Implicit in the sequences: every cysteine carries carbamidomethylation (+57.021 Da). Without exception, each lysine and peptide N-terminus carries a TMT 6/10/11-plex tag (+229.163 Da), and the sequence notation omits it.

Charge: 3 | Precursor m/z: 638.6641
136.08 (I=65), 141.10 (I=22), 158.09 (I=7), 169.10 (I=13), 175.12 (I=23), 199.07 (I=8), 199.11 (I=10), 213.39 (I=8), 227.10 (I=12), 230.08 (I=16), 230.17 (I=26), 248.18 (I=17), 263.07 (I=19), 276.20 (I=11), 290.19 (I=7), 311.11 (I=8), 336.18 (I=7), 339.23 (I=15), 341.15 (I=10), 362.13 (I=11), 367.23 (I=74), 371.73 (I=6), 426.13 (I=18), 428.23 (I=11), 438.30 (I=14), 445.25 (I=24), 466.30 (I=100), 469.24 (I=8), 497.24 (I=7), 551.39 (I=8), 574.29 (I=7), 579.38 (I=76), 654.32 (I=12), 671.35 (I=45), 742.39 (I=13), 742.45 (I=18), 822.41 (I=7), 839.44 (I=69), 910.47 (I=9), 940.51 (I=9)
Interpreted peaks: 136.08 imm Y; 141.10 int AP-CO; 158.09 y1-NH3; 169.10 int AP; 175.12 y1; 199.11 int PE-CO; 227.10 int PE; 230.17 intact tag; 263.07 int M[Oxidation]D; 290.19 b3 2+; 311.11 int YM[Oxidation]; 336.18 y6 2+; 339.23 a1; 341.15 int PEN; 367.23 b1; 371.73 b4 2+; 426.13 int YM[Oxidation]D; 428.23 y4-NH3; 438.30 a2; 445.25 y4; 466.30 b2; 497.24 int PENGV; 551.39 a3; 574.29 y5; 579.38 b3; 654.32 y6-NH3; 671.35 y6; 742.39 y7; 742.45 b4; 822.41 y8-NH3; 839.44 y8; 910.47 y9; 940.51 b6-CH4SO
Interpretation: HVIYM[Oxidation]DAPAPENGVR, 99%
Bond coverage: 11 of 14
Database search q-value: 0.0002
Protein match: Laminin subunit alpha-1 (Lama1, P19137)
Position in protein: 1275-1289
Species: Mus musculus
Observed mass: 1912.970 Da
Residues the ladder does not order: M5-D6, N12-V14

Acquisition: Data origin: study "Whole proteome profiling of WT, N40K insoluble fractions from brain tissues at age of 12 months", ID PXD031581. Organism: Mus musculus. The sample: run type: fraction series; material: hippocampus; time: 12 months of age; extract: RIPA-insoluble fraction (8 M urea, 2% SDS); tmt mix: wild type and N40K transgenic; fraction: 36. The proteins were cleaved with trypsin. Setup: Q Exactive HF, HCD.